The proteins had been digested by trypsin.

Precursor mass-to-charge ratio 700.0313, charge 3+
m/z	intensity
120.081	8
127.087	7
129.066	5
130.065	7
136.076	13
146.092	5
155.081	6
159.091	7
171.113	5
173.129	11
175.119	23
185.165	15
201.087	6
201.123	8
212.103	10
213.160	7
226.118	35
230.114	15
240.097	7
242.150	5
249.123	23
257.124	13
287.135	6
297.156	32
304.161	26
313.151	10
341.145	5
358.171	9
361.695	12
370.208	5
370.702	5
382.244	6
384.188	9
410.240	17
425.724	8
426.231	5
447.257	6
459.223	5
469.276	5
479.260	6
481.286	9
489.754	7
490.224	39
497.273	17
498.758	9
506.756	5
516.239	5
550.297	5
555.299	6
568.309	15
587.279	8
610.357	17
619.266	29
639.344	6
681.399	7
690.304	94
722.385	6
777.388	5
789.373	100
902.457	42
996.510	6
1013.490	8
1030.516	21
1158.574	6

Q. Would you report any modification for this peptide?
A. No modifications to list.

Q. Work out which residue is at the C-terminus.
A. It is arginine (R).

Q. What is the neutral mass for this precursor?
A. Evaluating 3 × (m/z − 1.00728) gives 2097.072 Da.

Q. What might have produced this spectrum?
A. {"LSPQAIASATQQLVAEGEER": "very high, 99%"}

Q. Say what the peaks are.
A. 171.113 -> int(VA) | 173.129 -> a2 | 175.119 -> y1 | 185.165 -> int(LV-CO) | 201.087 -> int(AE) | 201.123 -> b2 | 212.103 -> int(TQ-H2O) | 213.160 -> int(LV) | 226.118 -> int(PQ) | 230.114 -> int(TQ) | 242.150 -> int(QL) | 257.124 -> int(QQ) | 287.135 -> y2-NH3 | 297.156 -> int(PQA) | 304.161 -> y2 | 313.151 -> int(SPQ) | 358.171 -> int(TQQ) | 370.208 -> int(QQL) | 384.188 -> int(SPQA) | 410.240 -> int(PQAI) | 426.231 -> b4 | 469.276 -> a5 | 479.260 -> b5-H2O | 490.224 -> y4 | 497.273 -> b5 | 506.756 -> y9-H2O++ | 568.309 -> int(PQAIAS) | 610.357 -> b6 | 619.266 -> y5 | 681.399 -> b7 | 690.304 -> y6 | 789.373 -> y7 | 902.457 -> y8 | 1013.490 -> y9-NH3 | 1030.516 -> y9 | 1158.574 -> y10

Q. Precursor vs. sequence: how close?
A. +0.9 ppm, based on a calculated m/z of 700.0307.

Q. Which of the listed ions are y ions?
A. y1, y2, y4, y5, y6, y7, y8, y9 and y10.

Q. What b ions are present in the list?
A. b2, b4, b5, b6 and b7.

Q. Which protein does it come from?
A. Proteasome 26S non-ATPase subunit 3 (PTSG_02100, F2U2M6, Salpingoeca rosetta), residues 72 to 91.